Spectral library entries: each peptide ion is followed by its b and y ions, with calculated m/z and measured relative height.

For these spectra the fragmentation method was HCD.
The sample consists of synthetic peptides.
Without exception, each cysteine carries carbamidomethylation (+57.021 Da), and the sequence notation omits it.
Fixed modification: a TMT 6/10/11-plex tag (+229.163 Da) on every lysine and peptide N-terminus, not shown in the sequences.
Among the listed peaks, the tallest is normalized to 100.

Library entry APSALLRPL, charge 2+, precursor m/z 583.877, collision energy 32
229.155: 27% y2
301.207: 64% b1
469.803: 100% b7^2
556.329: 9% b4
669.413: 18% b5
866.546: 64% y8

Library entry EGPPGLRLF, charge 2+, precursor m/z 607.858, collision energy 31
166.086: 7% y1
279.170: 12% y2
359.213: 42% b1
400.245: 1% y7^2
416.234: 29% b2
435.271: 3% y3
468.777: 100% b7^2
513.287: 13% b3
525.319: 33% b8^2
548.355: 2% y4
605.377: 3% y5
610.340: 1% b4
667.361: 39% b5
702.430: 7% y6
780.445: 21% b6
799.482: 26% y7
856.504: 62% y8

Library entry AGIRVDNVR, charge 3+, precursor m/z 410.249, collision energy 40
175.119: 100% y1
274.187: 11% y2
301.207: 24% b1
314.211: 20% b4^2
358.229: 82% b2
363.745: 2% b5^2
379.717: 2% y6^2
388.230: 56% y3
421.258: 78% b6^2
436.259: 3% y7^2
464.770: 9% y8^2
471.313: 26% b3
478.280: 31% b7^2
503.257: 34% y4
602.326: 33% y5
871.511: 4% y7

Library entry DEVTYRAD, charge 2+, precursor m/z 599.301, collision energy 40
134.045: 14% y1
205.082: 18% y2
345.197: 46% b1
361.183: 13% y3
474.240: 85% b2
497.264: 85% b6^2
524.246: 16% y4
532.782: 7% b7^2
573.308: 78% b3
625.294: 17% y5
674.356: 100% b4
724.362: 31% y6
837.419: 34% b5
853.405: 67% y7

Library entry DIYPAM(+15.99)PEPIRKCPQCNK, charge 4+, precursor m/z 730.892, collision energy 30
345.197: 65% b1
376.276: 23% y1
438.234: 8% y5^2
458.281: 54% b2
490.319: 12% y2
587.001: 81% y10^3
621.345: 100% b3
650.349: 15% y3
662.366: 50% y12^3
696.878: 8% y7^2
711.378: 12% y13^3
718.397: 8% b4
767.407: 8% y15^3
789.434: 42% b5
875.461: 15% y5
879.997: 27% y10^2
936.470: 8% b6
993.045: 31% y12^2